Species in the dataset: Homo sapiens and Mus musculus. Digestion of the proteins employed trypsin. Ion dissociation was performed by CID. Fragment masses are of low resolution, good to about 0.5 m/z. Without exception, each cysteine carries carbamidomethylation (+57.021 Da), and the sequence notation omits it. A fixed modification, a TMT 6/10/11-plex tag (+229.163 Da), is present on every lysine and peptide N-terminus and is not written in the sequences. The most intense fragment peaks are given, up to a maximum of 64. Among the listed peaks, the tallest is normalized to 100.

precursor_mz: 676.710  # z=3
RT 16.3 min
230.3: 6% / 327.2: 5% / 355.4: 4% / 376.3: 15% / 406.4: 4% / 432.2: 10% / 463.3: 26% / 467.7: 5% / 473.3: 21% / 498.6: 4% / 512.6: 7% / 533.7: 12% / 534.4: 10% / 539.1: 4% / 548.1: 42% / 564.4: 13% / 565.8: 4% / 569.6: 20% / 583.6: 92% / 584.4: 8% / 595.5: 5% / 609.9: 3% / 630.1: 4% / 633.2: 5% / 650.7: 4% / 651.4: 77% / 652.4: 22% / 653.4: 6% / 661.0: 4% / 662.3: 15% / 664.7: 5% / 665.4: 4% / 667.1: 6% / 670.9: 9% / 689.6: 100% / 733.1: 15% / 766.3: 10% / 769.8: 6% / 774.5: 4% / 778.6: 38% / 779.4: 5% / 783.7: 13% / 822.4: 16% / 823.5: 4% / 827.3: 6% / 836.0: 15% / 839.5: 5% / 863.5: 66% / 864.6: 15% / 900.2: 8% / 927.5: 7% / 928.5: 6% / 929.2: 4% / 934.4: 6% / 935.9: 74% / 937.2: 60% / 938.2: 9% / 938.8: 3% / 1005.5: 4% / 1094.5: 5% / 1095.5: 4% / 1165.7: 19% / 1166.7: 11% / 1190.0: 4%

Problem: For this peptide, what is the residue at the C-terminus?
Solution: Lysine, K.

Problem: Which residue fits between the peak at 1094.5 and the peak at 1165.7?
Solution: The observed gap, 71.2, agrees with the residue mass of alanine (A), 71.0.

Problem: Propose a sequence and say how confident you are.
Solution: QDRPLPSAAPDSTSK
Conf.: very high, 99%

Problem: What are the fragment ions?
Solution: y1 (376.3), y2 (463.3), y3 (564.4), y4 (651.4), y5 (766.3), y6 (863.5), y6++ (432.2), y7++ (467.7), y8 (1005.5), y10++ (595.5), y13++ (778.6), y14++ (836.0), b2 (473.3), b5 (839.5), b8 (1094.5), b8++ (548.1), b9 (1165.7), b9++ (583.6), b11++ (689.6), b12++ (733.1), b13++ (783.7), b5-NH3 (822.4), b13-H2O++ (774.5), p-H2O+++ (670.9), y4 isotope (652.4), b5-NH3 isotope (823.5), y6 isotope (864.6), b8 isotope (1095.5), b9 isotope (1166.7)

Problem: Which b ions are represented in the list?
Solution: b2, b5, b8, b9, b11, b12 and b13.

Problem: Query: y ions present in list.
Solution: y1, y2, y3, y4, y5, y6, y7, y8, y10, y13 and y14.